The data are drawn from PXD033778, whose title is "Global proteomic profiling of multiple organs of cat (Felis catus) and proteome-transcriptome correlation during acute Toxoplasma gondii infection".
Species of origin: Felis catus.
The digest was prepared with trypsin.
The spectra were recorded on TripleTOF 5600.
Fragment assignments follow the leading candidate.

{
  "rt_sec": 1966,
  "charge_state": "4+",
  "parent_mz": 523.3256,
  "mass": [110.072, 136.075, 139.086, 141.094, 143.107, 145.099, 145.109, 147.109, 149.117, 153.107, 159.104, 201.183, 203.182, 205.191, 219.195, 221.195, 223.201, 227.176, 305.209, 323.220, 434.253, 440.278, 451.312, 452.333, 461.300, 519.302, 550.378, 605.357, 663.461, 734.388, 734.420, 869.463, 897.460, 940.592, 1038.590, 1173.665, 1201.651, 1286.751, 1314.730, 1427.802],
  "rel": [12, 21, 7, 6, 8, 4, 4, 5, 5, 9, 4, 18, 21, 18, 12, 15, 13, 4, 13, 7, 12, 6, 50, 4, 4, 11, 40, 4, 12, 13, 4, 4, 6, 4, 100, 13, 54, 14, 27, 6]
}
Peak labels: 451.312 -> y1; 550.378 -> y2; 663.461 -> y3; 434.253 -> b1; 1038.590 -> b4; 1201.651 -> b5; 1314.730 -> b6; 136.075 -> imm(Y); 305.209 -> whole tag
Rank 1: (itraq8)-EK(itraq8)GDYILIVK(itraq8) (very high)
Formula: C76[13C]21H164N21[15N]3O25; Theoretical neutral mass: 2089.2915 Da; Mass error: -8.7 ppm; Measured neutral mass: 2089.273 Da